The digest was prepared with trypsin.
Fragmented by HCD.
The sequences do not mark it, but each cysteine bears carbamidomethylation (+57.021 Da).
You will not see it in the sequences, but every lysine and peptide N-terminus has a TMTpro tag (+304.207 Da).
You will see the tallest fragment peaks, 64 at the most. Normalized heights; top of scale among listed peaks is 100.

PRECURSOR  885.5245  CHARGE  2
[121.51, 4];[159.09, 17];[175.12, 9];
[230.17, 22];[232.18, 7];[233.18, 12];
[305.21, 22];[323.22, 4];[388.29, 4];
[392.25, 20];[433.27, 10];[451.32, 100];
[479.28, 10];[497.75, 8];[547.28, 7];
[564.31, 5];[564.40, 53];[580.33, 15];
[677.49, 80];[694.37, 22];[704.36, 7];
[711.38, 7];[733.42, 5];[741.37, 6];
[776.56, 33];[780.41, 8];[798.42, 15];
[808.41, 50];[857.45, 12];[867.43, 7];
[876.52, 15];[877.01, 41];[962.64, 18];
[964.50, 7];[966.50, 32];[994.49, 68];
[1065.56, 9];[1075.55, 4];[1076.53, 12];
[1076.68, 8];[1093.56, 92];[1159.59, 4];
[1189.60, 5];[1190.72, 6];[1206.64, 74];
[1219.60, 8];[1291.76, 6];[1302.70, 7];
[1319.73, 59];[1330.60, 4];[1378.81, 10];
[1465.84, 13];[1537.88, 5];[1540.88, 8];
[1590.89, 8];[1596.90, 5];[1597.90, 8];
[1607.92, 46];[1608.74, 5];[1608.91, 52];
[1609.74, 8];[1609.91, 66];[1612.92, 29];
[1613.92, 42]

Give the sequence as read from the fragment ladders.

The precursor's neutral mass is 1769.034 Da, given m/z 885.5245 and charge 2+.

Start at 19.018 (water plus a proton) and follow the y series from the C-terminus:
y1 451.32: +432.30 = K(+304.21)
y2 564.40: +113.08 = L/I
y3 677.49: +113.09 = L/I
y4 776.56: +99.07 = V
y5 962.64: +186.08 = W
y6 1076.68: +114.04 = N
y7 1190.72: +114.04 = N
y9 1378.81: +188.09 = a gap, perhaps S + T
Remaining mass between the last y ion and MH+: 391.23 = S with the terminal +304.21

b series | from N-terminus | start H+ (1.007):
b1 392.25: +391.24 = S with the terminal +304.21
b2 479.28: +87.03 = S
b3 580.33: +101.05 = T
b4 694.37: +114.04 = N
b5 808.41: +114.04 = N
b6 994.49: +186.08 = W
b7 1093.56: +99.07 = V
b8 1206.64: +113.08 = L/I
b9 1319.73: +113.09 = L/I
End of the b ladder to MH+ - H2O: 432.30 = K(+304.21)

The match is the peptide SSTNNWVLIK. Its calculated mass is 1769.033 Da. Telling L from I takes more than these masses.

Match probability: 99%
Matched peaks: 159.09 imm. W; 305.21 cleaved tag; 392.25 b1; 451.32 y1; 479.28 b2; 564.40 y2; 580.33 b3; 677.49 y3; 694.37 b4; 776.56 y4; 780.41 a5; 808.41 b5; 876.52 p-H2O++; 877.01 p-NH3++; 962.64 y5; 966.50 a6; 994.49 b6; 1065.56 a7; 1075.55 b7-H2O; 1076.53 b7-NH3; 1076.68 y6; 1093.56 b7; 1190.72 y7; 1206.64 b8; 1302.70 b9-NH3; 1319.73 b9; 1378.81 y9